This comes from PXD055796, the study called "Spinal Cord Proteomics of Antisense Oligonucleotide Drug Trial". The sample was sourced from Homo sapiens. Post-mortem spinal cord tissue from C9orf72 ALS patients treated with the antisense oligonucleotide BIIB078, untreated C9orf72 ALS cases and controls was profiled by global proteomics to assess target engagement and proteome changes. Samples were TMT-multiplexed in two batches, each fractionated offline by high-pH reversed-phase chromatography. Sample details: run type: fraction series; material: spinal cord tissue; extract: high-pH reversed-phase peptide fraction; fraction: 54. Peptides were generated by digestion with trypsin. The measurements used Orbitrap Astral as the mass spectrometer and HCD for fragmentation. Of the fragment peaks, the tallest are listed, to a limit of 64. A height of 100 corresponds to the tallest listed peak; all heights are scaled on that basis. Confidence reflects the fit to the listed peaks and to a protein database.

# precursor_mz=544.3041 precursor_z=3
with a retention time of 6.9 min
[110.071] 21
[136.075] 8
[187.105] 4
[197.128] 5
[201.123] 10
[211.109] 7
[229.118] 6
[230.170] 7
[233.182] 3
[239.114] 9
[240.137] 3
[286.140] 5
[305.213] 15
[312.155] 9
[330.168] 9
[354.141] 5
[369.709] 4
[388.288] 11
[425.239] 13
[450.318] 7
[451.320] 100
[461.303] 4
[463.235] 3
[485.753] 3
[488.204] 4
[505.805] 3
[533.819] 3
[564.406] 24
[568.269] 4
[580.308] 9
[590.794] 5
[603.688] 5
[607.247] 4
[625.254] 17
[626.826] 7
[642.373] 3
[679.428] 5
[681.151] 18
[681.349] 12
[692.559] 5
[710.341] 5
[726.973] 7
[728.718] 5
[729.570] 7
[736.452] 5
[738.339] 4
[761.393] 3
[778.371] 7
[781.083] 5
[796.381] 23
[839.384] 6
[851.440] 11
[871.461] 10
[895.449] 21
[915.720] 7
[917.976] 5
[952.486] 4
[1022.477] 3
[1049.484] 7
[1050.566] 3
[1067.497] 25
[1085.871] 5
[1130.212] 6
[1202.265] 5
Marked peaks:
mz,ion
451.320,y1
1067.497,b10
564.406,y2
796.381,b7
110.071,imm(H)
895.449,b8
305.213,cleaved tag
425.239,b4-H2O
681.349,b6
201.123,a2
580.308,b5
239.114,HT internal
330.168,b3
312.155,b3-H2O
211.109,b2-H2O
778.371,b7-H2O
1049.484,b10-H2O
229.118,b2
736.452,y4
679.428,y3
590.794,b11^2
286.140,GDI internal
354.141,HTD internal
Assignment: [Acetyl]-SVTLHTDVGDIK[TMTpro], probability 99%
Formula: C65[13C]7H120N16[15N]2O24
Calculated monoisotopic mass: 1629.8898 Da
Precursor error: +0.4 ppm
Explained intensity: 60%
Cleavages seen: 9 of 11
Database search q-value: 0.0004
Order taken from the database: S1-V2, L4-H5